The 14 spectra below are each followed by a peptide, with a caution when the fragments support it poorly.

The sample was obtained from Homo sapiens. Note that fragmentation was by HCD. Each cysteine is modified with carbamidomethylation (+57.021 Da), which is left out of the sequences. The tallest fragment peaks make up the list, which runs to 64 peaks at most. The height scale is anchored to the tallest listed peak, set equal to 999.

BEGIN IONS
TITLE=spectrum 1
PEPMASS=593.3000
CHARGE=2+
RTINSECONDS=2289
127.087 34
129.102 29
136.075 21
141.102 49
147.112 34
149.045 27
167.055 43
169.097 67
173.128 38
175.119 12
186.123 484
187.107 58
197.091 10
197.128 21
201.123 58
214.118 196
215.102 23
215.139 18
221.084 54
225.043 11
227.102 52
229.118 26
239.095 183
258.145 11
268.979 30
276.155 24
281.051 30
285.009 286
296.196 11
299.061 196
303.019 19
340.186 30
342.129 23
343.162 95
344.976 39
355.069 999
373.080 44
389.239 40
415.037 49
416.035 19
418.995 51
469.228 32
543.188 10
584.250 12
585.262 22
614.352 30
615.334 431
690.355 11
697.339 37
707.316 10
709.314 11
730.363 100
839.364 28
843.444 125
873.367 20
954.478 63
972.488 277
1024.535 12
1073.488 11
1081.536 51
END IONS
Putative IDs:
1) NVEIDPEIQ[Deamidated]K	0.80
2) NVELDPEIQ[Deamidated]K	0.20
Mass alone cannot separate the I and L versions.
What each peak is for the first candidate:
a2+	186.123
y5+	615.334
y8+	972.488
b2+	214.118
y7+	843.444
y6+	730.363
b3+	343.162
y8-H2O+	954.478
y3+	389.239
y1+	147.112
int(PEIQ[Deamidated])	469.228
int(PEI)	340.186
y1-H2O+	129.102
y2+	276.155
int(DPE)	342.129
y2-H2O+	258.145
b2-NH3+	197.091

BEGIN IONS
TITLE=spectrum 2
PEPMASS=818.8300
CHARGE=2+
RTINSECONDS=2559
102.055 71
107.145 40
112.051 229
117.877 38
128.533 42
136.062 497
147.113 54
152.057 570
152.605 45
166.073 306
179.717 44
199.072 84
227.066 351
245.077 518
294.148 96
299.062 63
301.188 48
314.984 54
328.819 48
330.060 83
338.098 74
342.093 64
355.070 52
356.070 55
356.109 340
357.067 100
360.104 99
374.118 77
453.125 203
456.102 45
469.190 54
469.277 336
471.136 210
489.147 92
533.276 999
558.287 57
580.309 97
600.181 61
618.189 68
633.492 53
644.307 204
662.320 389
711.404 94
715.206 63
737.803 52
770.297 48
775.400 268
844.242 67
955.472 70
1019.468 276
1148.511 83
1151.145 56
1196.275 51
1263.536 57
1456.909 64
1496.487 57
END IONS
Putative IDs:
1) EDEDEDEIEPAAM[Oxidation]K	0.99
Calculated mass: 1635.6458 Da; Error: -0.2 ppm; From protein: Nucleolin (NCL, P19338)
What each peak is:
y5+	533.276
b2+	245.077
y6+	662.320
b2-H2O+	227.066
b3-H2O+	356.109
y5-CH4SO+	469.277
y9+	1019.468
y7+	775.400
b4-H2O+	471.136
y6-H2O+	644.307
int(DED)	360.104
y2+	294.148
y7-CH4SO+	711.404
b4+	489.147
y10+	1148.511
b3+	374.118
a1+	102.055
y9-CH4SO+	955.472
b5+	618.189
b7-H2O+	844.242
int(DED-H2O)	342.093
b6-H2O+	715.206
b5-H2O+	600.181
y11+	1263.536
y1+	147.113
y3-CH4SO+	301.188

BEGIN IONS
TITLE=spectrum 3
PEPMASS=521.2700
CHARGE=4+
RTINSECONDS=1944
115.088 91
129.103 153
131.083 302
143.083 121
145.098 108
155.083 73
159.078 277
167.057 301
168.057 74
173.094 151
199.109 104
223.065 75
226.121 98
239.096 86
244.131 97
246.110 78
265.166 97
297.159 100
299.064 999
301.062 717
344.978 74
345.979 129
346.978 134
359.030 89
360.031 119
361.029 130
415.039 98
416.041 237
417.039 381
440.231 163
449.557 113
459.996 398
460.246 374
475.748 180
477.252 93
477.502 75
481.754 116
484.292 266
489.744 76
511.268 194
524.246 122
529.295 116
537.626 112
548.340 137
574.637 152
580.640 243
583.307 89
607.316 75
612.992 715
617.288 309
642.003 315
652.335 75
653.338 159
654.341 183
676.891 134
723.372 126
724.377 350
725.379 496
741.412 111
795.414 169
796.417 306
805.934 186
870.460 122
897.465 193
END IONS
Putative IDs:
1) SASPEEEQEKPILDRPTR	0.99
Calculated mass: 2081.0389 Da; Error: +5.7 ppm; From protein: SUZ RNA-binding domain-containing (SZRD1, Q7Z422)
What each peak is:
y15+++	612.992
y15++++	459.996
y15++++ M+1	460.246
y16+++	642.003
a2+	131.083
b2+	159.078
y8++	484.292
y14+++	580.640
y13++	805.934
y9++	548.340
y11++	676.891
y14++	870.460
y16++++	481.754
y13+++	537.626
y12++	741.412
y4++	265.166
b3+	246.110

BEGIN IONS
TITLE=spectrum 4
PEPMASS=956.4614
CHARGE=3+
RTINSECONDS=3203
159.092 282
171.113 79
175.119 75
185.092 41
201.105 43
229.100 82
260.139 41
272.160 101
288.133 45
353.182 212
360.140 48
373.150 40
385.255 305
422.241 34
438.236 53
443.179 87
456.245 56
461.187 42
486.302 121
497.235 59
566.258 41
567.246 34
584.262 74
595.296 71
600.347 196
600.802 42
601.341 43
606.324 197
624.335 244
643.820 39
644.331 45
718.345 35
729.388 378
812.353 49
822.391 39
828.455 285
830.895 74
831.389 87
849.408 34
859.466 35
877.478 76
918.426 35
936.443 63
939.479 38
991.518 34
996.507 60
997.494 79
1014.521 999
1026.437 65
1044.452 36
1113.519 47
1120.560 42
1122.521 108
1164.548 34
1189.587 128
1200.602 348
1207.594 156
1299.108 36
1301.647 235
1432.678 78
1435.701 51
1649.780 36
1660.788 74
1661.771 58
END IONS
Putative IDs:
1) VATPSPAPGVNESPMMTWGEVENTPLR	0.99
Calculated mass: 2866.3630 Da; Error: -0.2 ppm; From protein: Splicing factor ESS-2 homolog (ESS2, Q96DF8)
What each peak is:
y9+	1014.521
y6+	729.388
y10+	1200.602
y3+	385.255
y7+	828.455
Imm-W	159.092
b7+	624.335
y11+	1301.647
int(PSPA)	353.182
b7-H2O+	606.324
y5+	600.347
b13+	1207.594
b13-H2O+	1189.587
y4+	486.302
y20++	1122.521
b3+	272.160
int(PM)	229.100
b2+	171.113
y9-NH3+	997.494
y12+	1432.678
b10+	877.478
y1+	175.119
y14++	830.895
y14+	1660.788
y9-H2O+	996.507
int(PGVNE)	497.235
b5+	456.245
b5-H2O+	438.236
b15+	1435.701
int(PMM)	360.140
y20-H2O++	1113.519
int(TW)	288.133
int(PM-CO)	201.105
y10++	600.802
b12+	1120.560
int(PMMT)	461.187
int(TW-CO)	260.139
int(PS)	185.092
int(WGE)	373.150
y8-H2O+	939.479
b17-H2O+	1649.780
b10-H2O+	859.466
int(PAPGV)	422.241
b11+	991.518

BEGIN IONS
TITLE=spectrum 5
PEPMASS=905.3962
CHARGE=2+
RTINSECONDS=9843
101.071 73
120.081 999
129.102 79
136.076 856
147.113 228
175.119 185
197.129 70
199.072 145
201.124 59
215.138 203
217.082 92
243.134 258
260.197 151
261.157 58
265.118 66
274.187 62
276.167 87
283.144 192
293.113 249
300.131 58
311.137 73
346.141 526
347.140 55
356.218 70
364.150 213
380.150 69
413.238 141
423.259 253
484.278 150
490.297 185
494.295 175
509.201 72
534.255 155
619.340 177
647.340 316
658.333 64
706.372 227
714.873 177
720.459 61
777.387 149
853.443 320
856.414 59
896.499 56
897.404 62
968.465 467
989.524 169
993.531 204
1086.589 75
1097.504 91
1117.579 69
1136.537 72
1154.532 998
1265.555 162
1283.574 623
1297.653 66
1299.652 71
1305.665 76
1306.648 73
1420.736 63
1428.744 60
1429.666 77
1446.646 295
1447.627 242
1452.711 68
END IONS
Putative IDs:
1) ESFYEGEDFSETLTR	0.99
Calculated mass: 1808.7741 Da; Error: +2.1 ppm; From protein: Endoplasmic reticulum chaperone BiP (HSPA5, P11021)
What each peak is:
Imm-F	120.081
y10+	1154.532
Imm-Y	136.076
y11+	1283.574
b3-H2O+	346.141
y8+	968.465
y7+	853.443
y12+	1446.646
int(YE)	293.113
y6+	706.372
b3+	364.150
int(TL)	215.138
int(FY-CO)	283.144
y1+	175.119
y4+	490.297
y5+	619.340
y11-H2O+	1265.555
b2-H2O+	199.072
b2+	217.082
y9+	1097.504
y2+	276.167
int(FY)	311.137
b4-H2O+	509.201
int(TL-H2O)	197.129
int(YE-CO)	265.118

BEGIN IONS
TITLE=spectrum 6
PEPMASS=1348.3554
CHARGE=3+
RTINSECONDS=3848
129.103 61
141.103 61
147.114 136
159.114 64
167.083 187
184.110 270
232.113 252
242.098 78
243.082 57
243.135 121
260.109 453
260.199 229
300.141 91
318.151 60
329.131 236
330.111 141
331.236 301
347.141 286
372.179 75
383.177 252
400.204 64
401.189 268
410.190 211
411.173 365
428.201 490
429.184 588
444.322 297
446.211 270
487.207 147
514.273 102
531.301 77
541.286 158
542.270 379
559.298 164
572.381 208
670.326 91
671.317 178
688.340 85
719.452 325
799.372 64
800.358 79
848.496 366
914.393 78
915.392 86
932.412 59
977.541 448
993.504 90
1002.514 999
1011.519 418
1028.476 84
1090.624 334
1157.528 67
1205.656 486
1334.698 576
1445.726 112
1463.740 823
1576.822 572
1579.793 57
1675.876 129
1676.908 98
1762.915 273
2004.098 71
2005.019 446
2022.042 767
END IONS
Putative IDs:
1) [Carbamyl]-EEIIEGNTKSHIMLVQRQMSVIEEDLEEFQLALK	0.60
2) EEIIEGNTK[Carbamyl]SHIMLVQRQMSVIEEDLEEFQLALK	0.30
The peaks do not settle the modification site.
From protein: N-terminal EF-hand calcium-binding protein 1 (NECAB1, Q8N987)
What each peak is for the first candidate:
y12+	1463.740
precursor++	2022.042
y11+	1334.698
y13+	1576.822
y10+	1205.656
int(QM)	260.109
y8+	977.541
b17-NH3+	2005.019
y7+	848.496
y9+	1090.624
y6+	719.452
y3+	331.236
y4+	444.322
int(QMS)	347.141
y15+	1762.915
int(QMSV)	446.211
int(QM-CO)	232.113
int(QMS-H2O)	329.131
y2+	260.199
y5+	572.381
int(IEED)	487.207
y1+	147.114
int(EI)	243.135
y12-H2O+	1445.726
int(MSV-H2O)	300.141
int(IEE)	372.179
y1-H2O+	129.103
int(MSV)	318.151

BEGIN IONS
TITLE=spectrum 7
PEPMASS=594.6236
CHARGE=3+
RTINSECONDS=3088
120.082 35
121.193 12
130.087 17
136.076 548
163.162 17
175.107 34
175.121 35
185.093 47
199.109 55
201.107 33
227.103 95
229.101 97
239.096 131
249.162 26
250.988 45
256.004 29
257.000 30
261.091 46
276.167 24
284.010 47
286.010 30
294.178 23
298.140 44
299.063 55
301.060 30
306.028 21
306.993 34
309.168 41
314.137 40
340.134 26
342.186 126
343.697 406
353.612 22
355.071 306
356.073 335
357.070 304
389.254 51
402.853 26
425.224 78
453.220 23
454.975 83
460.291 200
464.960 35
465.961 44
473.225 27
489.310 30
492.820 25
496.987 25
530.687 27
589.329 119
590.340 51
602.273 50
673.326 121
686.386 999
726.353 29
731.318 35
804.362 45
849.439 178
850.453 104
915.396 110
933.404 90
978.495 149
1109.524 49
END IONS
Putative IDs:
1) TTEPMLMEYPEAITR	0.99
Calculated mass: 1780.8376 Da; Error: +6.4 ppm; From protein: Transcription factor p65 (RELA, Q04206)
What each peak is:
y6+	686.386
Imm-Y	136.076
y6++	343.697
y4+	460.291
y7+	849.439
y8+	978.495
int(PML)	342.186
b6+	673.326
y5+	589.329
b8-H2O+	915.396
int(PM)	229.101
int(EP)	227.103
b8+	933.404
y7++	425.224
int(EP-CO)	199.109
y3+	389.254
int(PMLME)	602.273
y9+	1109.524
b2-H2O+	185.093
int(ME)	261.091
b7+	804.362
int(PEA)	298.140
b3-H2O+	314.137
y1+	175.121
a2+	175.107
int(PM-CO)	201.107
int(PMLM)	473.225
y2+	276.167

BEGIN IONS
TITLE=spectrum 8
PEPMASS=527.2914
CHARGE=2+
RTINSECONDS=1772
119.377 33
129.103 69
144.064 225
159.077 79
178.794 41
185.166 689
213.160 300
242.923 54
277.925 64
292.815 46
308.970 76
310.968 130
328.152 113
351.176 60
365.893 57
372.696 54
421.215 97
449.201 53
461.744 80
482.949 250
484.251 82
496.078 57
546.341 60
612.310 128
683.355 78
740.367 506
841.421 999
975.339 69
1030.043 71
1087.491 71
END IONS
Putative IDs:
1) LVTGAQRPPD	0.99
Calculated mass: 1052.5615 Da; Error: +6.4 ppm; From protein: Transcription factor p65 (RELA, Q04206)
What each peak is:
y8+	841.421
a2+	185.166
y7+	740.367
b2+	213.160
y5+	612.310
y3+	328.152
y8++	421.215
y4+	484.251
y9-H2O++	461.744
int(TG)	159.077
y6+	683.355

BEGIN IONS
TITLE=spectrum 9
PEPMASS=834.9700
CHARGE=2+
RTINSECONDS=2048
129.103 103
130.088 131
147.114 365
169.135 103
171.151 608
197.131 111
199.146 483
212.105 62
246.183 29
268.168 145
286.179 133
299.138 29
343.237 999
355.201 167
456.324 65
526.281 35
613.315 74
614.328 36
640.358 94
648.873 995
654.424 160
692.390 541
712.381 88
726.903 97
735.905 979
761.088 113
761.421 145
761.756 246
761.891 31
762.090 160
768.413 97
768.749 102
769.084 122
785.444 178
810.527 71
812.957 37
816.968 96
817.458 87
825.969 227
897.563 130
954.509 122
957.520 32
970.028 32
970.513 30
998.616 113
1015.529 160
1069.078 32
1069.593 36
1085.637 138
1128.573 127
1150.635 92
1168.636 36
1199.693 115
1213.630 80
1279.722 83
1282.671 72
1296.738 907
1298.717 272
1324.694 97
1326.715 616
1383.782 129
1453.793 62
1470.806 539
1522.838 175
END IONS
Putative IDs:
1) VVSSPNSTSRPTLPVK	0.90
Calculated mass: 1667.9206 Da; Error: +2.9 ppm; From protein: SUZ RNA-binding domain-containing (SZRD1, Q7Z422)
What each peak is:
y3+	343.237
y12++	648.873
y14++	735.905
y12+	1296.738
b13+	1326.715
a2+	171.151
y13++	692.390
y14+	1470.806
b2+	199.146
y1+	147.114
a13+	1298.717
precursor-H2O++	825.969
y15++	785.444
b15+	1522.838
b4-H2O+	355.201
y6+	654.424
b10+	1015.529
b3-H2O+	268.168
y10+	1085.637
b3+	286.179
y1-NH3+	130.088
y8+	897.563
y13+	1383.782
y11+	1199.693
y9+	998.616
int(PV)	197.131
y1-H2O+	129.103
int(PV-CO)	169.135
y14-H2O++	726.903
y12-NH3++	640.358
b14++	712.381
y12-NH3+	1279.722
b12+	1213.630
y7+	810.527
y4+	456.324
int(PN)	212.105
int(SPN)	299.138
y2+	246.183

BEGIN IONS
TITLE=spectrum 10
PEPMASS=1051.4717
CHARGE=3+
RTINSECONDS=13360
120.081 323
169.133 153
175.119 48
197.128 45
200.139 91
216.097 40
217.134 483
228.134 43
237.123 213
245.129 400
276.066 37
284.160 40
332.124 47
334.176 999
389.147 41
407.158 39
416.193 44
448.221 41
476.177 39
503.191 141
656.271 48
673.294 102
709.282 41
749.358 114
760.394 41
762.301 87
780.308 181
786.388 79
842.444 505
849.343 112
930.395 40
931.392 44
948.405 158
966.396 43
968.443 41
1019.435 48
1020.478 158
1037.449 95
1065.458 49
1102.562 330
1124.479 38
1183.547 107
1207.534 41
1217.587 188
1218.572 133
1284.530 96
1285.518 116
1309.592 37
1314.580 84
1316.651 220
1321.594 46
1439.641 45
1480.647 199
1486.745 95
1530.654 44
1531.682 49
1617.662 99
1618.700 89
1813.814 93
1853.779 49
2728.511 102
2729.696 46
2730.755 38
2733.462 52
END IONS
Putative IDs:
1) DSFGSSQASVASSQPVSSEMYRDPFGNPFA	0.90
Calculated mass: 3151.3829 Da; Error: +3.3 ppm; From protein: Disabled homolog 2 (DAB2, P98082)
What each peak is:
y3+	334.176
int(PF-CO)	217.134
int(PF)	245.129
Imm-F	120.081
y2+	237.123
b8+	780.308
b10-H2O+	948.405
y9+	1020.478
int(PV-CO)	169.133
y7+	749.358
b9-H2O+	849.343
y10+	1183.547
b11+	1037.449
y16+	1813.814
b8-H2O+	762.301
y11+	1314.580
b11-H2O+	1019.435
b3-H2O+	332.124
y25-NH3++	1321.594
int(PV)	197.128
int(PFGN)	416.193
y13+	1530.654
b7+	709.282
y4+	448.221
b4-H2O+	389.147
int(SQ)	216.097
int(PVS)	284.160
b4+	407.158
b5-H2O+	476.177
b12+	1124.479

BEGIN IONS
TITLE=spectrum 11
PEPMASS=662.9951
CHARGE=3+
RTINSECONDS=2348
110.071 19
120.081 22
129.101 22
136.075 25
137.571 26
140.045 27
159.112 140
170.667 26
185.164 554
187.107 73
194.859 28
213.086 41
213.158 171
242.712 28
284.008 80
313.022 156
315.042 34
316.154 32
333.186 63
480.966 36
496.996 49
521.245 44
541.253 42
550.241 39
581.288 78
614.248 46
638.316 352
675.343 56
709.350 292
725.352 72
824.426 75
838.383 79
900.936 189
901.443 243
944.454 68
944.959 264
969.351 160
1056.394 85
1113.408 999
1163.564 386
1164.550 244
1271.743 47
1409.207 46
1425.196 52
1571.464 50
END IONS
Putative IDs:
1) VSSSLNHVPDLEAGPSSYK	0.90
Calculated mass: 1985.9694 Da; Error: -3.0 ppm; From protein: Splicing regulator RBM11 (RBM11, P57052)
What each peak is:
y11+	1163.564
y6+	638.316
y7+	709.350
y17++ M+1	901.443
y17++	900.936
a2+	159.112
y8+	838.383
y5+	581.288
b8+	824.426
b2+	187.107
b7+	725.352
y18++	944.454
b13++	675.343
Imm-Y	136.075
y1-H2O+	129.101
Imm-H	110.071

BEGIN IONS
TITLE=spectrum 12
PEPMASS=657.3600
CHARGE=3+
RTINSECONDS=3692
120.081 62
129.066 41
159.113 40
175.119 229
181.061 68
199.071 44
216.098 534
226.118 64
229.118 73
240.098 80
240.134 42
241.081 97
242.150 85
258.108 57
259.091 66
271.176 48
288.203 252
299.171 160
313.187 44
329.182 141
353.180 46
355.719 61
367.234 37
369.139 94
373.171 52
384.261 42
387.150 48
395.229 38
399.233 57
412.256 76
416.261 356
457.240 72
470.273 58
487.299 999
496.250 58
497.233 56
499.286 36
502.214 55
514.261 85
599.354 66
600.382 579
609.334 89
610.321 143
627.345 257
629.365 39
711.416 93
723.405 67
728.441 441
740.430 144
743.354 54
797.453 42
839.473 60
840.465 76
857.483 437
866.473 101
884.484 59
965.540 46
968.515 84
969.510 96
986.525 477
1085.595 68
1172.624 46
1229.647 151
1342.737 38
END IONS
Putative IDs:
1) SQIQGLIGSVEEQLAQLR picked at isotope +1	0.90
Calculated mass: 1968.0640 Da
What each peak is:
y4+	487.299
y5+	600.382
b2+	216.098
y8+	986.525
y6+	728.441
y7+	857.483
y3+	416.261
b6+	627.345
y2+	288.203
y1+	175.119
int(IQG)	299.171
y11+	1229.647
b7+	740.430
b6-NH3+	610.321
b3+	329.182
b9-H2O+	866.473
int(EE-H2O)	241.081
y8-H2O+ M+1	969.510
int(EEQ-H2O)	369.139
y6-NH3+	711.416
b6-H2O+	609.334
b5+	514.261
int(QI)	242.150
y8-H2O+	968.515
int(EQ-H2O)	240.098
int(IQGL)	412.256
int(VE)	229.118
b4+	457.240
y9+	1085.595
b7-NH3+	723.405
int(EE)	259.091
a6+	599.354
y7-H2O+	839.473
b9+	884.484
y4-NH3+	470.273
b5-H2O+	496.250
int(EQ)	258.108
y3-NH3+	399.233
b5-NH3+	497.233
int(GSVE)	373.171
int(EEQ)	387.150
y2-NH3+	271.176
y10+	1172.624
b10-H2O+	965.540
b2-NH3+	199.071
int(QLA)	313.187
b8+	797.453
y12+	1342.737

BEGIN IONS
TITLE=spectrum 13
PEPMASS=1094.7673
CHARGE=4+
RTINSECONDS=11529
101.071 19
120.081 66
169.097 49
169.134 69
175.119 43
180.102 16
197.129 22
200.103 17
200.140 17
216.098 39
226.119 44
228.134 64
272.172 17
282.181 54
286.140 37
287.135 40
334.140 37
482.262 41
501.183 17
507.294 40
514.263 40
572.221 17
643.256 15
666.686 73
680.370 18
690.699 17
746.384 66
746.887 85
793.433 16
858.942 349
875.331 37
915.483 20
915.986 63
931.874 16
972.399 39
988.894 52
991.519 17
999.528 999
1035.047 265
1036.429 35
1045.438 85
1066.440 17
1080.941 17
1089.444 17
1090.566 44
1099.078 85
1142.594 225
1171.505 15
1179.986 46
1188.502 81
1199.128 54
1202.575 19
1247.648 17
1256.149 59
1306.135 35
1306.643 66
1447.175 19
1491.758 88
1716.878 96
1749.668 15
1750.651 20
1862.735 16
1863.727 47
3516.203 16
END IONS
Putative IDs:
1) M[Oxidation]DSCPVVGEFPCQNDINLSQAPALPQPEVIQNMTEFKR	0.90
Calculated mass: 4375.0382 Da; Error: +0.4 ppm; From protein: Insulin-degrading enzyme (IDE, P14735)
What each peak is:
y17++	999.528
y14++	858.942
y18++	1035.047
y20++	1142.594
y14+	1716.878
y12+	1491.758
y19++	1099.078
y12++ M+1	746.887
y17+++	666.686
int(PV-CO)	169.134
y12++	746.384
Imm-F	120.081
int(IN)	228.134
y22++	1256.149
int(PAL)	282.181
y21++	1199.128
int(AP)	169.097
int(PQ)	226.119
y19-NH3++	1090.566
y1+	175.119
int(PVVGE)	482.262
int(SQA)	287.135
int(PALPQ)	507.294
int(SQ)	216.098
int(GEF)	334.140
int(VGE)	286.140
int(PV)	197.129
y15++	915.483
Imm-Q	101.071
y5+	680.370
int(QA)	200.103
y10-H2O+	1247.648
int(IN-CO)	200.140
b11-CH4SO+	1171.505

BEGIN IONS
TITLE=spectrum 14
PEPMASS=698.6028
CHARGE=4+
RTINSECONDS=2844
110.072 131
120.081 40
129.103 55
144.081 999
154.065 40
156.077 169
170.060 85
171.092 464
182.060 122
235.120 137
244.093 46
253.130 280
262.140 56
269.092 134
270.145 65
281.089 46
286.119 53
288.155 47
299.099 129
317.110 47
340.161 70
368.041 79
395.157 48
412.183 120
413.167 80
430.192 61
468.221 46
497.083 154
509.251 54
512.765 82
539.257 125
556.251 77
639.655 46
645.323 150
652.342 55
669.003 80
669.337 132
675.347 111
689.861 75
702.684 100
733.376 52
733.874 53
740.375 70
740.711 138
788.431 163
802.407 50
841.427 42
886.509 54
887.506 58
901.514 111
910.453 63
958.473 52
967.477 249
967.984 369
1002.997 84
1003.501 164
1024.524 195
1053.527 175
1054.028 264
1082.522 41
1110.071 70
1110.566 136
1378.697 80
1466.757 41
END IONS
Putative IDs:
1) [Acetyl]-WSSSLLAAPSFHSPEKPGAFLAQSPH	0.90
Calculated mass: 2790.3766 Da; Error: +2.0 ppm
What each peak is:
y18++ M+1	967.984
y2+	253.130
y18++	967.477
y10+	1024.524
y1+	156.077
y19++ M+1	1003.501
y18+++	645.323
y2-H2O+	235.120
y19+++ M+1	669.337
Imm-H	110.072
y5+	539.257
y19++	1002.997
y10++	512.765
y19+++	669.003
int(PSFHS)	556.251
y13++	689.861
y3+	340.161
int(SSL-H2O)	270.145
y6+	652.342
y14++ M+1	733.874
y14++	733.376
y18-H2O++	958.473
int(SSL)	288.155
y4+	468.221
Imm-F	120.081